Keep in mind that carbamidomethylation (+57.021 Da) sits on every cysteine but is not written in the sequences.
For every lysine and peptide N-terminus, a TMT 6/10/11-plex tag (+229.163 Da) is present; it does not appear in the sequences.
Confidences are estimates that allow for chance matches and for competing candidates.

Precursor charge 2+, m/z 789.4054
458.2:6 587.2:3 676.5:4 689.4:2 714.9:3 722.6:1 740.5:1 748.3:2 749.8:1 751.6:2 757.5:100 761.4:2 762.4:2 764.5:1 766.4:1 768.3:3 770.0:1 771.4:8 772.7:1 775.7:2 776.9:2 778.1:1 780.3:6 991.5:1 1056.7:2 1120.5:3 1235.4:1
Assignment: none found

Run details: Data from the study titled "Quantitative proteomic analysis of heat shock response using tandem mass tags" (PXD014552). The sample originates from Saccharomyces cerevisiae. Experimental condition: run type: fraction series; method: TMT 2-plex, multinotch SPS-MS3, Orbitrap Fusion. Fragment masses are of low resolution, good to about 0.5 m/z.